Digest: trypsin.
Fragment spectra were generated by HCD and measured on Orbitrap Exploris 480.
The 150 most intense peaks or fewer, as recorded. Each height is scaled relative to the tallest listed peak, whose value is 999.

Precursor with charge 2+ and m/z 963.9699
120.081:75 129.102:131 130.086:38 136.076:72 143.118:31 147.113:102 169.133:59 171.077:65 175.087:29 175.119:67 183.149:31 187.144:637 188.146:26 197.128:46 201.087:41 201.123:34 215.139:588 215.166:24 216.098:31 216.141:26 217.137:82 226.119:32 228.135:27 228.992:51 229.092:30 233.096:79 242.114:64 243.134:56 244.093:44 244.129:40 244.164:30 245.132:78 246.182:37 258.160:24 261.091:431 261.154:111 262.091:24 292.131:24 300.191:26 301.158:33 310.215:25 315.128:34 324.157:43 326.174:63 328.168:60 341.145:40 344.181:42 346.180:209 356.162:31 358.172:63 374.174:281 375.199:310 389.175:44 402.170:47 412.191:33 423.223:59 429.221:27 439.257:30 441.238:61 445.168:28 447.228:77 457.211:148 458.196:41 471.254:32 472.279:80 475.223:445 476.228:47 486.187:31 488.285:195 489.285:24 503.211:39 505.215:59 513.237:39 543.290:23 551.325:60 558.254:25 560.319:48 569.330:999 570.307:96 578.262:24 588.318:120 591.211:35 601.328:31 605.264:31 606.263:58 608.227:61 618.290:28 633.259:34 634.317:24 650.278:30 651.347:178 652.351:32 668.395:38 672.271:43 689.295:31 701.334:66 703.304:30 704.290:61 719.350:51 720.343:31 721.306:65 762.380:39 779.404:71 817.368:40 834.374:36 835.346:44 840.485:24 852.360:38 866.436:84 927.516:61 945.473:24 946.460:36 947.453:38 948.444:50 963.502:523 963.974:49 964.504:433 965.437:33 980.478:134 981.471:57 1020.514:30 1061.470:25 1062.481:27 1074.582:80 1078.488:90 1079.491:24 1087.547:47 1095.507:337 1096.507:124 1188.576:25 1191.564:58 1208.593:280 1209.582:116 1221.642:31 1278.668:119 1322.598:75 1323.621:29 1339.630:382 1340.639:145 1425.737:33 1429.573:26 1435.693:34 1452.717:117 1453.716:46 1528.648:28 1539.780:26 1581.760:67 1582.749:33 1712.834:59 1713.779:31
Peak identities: 187.144: a2; 215.139: b2; 475.223: b4; 261.091: int(ME); 1339.630: y11; 1095.507: y9; 375.199: y3; 374.174: int(IME); 1208.593: y10; 346.180: b3; 488.285: y4; 651.347: y5; 457.211: b4-H2O; 1340.639: y11 13C; 980.478: y8; 129.102: y1-H2O; 1096.507: y9 13C; 1452.717: y12; 261.154: y2; 147.113: y1; 1078.488: y9-NH3; 866.436: y7; 217.137: int(IM-CO); 233.096: int(ME-CO); 245.132: int(IM); 447.228: a4; 1322.598: y11-NH3; 136.076: Y immonium; 779.404: y6; 1581.760: y13; 701.334: b6-H2O; 358.172: y3-NH3; 328.168: b3-H2O; 505.215: int(MEIM); 1191.564: y10-NH3; 243.134: int(EI); 719.350: b6; 963.974: prec++; 476.228: b4 13C; 197.128: b2-H2O; 1453.716: y12 13C; 244.129: y2-NH3; 762.380: y6-NH3; 130.086: y1-NH3; 947.453: b8; 1435.693: y12-NH3; 652.351: y5 13C; 471.254: y4-NH3; 216.098: int(SQ); 356.162: int(IME-H2O); 229.092: int(NN); 445.168: int(DNSQ); 228.135: int(IN); 188.146: a2 13C; 216.141: b2 13C; 292.131: int(QY); 1079.491: y9-NH3 13C; 489.285: y4 13C; 634.317: y5-NH3
Top hit: TIMEIMIDNSQYINNK
Probability: 0.99
Formula: C82H135N21O28S2
Cleavages seen: 14 of 15
Order taken from the database: T1-I2
Probably co-isolated: TSAENFGFFSATVPPEVK, 2+, precursor 964.48. Ions: 246.182: y2; 472.279: y4; 503.211: b5; 569.330: y5; 650.278: b6; 668.395: y6; 840.485: y8; 927.516: y9; 1074.582: y10; 1278.668: y12; 1425.737: y13; 1539.780: y14